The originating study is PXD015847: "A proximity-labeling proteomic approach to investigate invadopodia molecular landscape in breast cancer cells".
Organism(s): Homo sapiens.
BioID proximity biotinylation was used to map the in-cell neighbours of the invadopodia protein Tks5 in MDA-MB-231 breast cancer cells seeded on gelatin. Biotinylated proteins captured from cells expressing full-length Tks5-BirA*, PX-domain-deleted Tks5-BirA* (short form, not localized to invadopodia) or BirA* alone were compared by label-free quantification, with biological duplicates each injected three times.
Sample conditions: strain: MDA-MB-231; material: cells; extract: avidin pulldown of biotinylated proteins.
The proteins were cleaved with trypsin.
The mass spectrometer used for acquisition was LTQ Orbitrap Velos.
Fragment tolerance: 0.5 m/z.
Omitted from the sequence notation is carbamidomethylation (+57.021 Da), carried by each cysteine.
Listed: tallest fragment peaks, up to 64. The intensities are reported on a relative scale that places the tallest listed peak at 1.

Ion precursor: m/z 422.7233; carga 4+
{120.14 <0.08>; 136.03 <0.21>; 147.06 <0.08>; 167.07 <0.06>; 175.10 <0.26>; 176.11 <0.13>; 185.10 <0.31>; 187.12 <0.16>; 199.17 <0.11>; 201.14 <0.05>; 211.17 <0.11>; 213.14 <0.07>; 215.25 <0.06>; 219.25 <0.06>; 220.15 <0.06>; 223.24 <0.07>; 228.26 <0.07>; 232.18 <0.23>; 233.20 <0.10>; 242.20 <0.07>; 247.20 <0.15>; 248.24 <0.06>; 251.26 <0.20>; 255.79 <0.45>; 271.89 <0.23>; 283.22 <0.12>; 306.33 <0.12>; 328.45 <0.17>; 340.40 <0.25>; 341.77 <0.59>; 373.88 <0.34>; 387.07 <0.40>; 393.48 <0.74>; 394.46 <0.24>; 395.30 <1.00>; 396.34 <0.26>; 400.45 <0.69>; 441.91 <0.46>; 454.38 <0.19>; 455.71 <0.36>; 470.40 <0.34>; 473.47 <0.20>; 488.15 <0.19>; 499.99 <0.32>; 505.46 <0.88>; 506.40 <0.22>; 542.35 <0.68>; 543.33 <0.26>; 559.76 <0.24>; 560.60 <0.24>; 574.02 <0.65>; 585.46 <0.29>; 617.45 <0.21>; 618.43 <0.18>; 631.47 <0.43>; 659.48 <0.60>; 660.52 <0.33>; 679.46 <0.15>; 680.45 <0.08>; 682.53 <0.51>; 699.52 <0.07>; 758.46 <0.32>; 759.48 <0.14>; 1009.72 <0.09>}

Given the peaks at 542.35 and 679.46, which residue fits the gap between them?
With a residue mass of 137.06, histidine (H) matches the gap of 137.11.

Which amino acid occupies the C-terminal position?
Lysine [K].

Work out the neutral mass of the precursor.
Neutral mass = 4 × (m/z − 1.00728) = 1686.864 Da.

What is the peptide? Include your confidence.
ARAAGDHGQAAARPGPGK (99%)

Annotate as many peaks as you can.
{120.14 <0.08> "unknown"; 136.03 <0.21> "unknown"; 147.06 <0.08> "y1"; 167.07 <0.06> "unknown"; 175.10 <0.26> "unknown"; 176.11 <0.13> "unknown"; 185.10 <0.31> "unknown"; 187.12 <0.16> "y2-NH3"; 199.17 <0.11> "unknown"; 201.14 <0.05> "unknown"; 211.17 <0.11> "b2-NH3"; 213.14 <0.07> "unknown"; 215.25 <0.06> "unknown"; 219.25 <0.06> "unknown"; 220.15 <0.06> "unknown"; 223.24 <0.07> "unknown"; 228.26 <0.07> "b2"; 232.18 <0.23> "unknown"; 233.20 <0.10> "unknown"; 242.20 <0.07> "unknown"; 247.20 <0.15> "unknown"; 248.24 <0.06> "unknown"; 251.26 <0.20> "unknown"; 255.79 <0.45> "unknown"; 271.89 <0.23> "b6^2"; 283.22 <0.12> "y3-H2O or b9-H2O^3"; 306.33 <0.12> "y6^2"; 328.45 <0.17> "unknown"; 340.40 <0.25> "b7^2 or y4-H2O"; 341.77 <0.59> "y7^2"; 373.88 <0.34> "unknown"; 387.07 <0.40> "unknown"; 393.48 <0.74> "unknown"; 394.46 <0.24> "unknown"; 395.30 <1.00> "unknown"; 396.34 <0.26> "unknown"; 400.45 <0.69> "unknown"; 441.91 <0.46> "unknown"; 454.38 <0.19> "unknown"; 455.71 <0.36> "unknown"; 470.40 <0.34> "unknown"; 473.47 <0.20> "unknown"; 488.15 <0.19> "unknown"; 499.99 <0.32> "unknown"; 505.46 <0.88> "y11^2"; 506.40 <0.22> "unknown"; 542.35 <0.68> "b6"; 543.33 <0.26> "b6 13C"; 559.76 <0.24> "unknown"; 560.60 <0.24> "unknown"; 574.02 <0.65> "y12^2"; 585.46 <0.29> "unknown"; 617.45 <0.21> "b13^2"; 618.43 <0.18> "unknown"; 631.47 <0.43> "y13^2"; 659.48 <0.60> "unknown"; 660.52 <0.33> "unknown"; 679.46 <0.15> "b7"; 680.45 <0.08> "b7 13C"; 682.53 <0.51> "y7"; 699.52 <0.07> "unknown"; 758.46 <0.32> "unknown"; 759.48 <0.14> "unknown"; 1009.72 <0.09> "y11"}

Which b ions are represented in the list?
b2, b6, b7 and b13.

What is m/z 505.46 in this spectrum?
The peak at m/z 505.46 is y11^2: the last 11 residues (GQAAARPGPGK), charge 2+.

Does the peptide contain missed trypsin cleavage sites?
Missed cleavage count: 1; located after R2.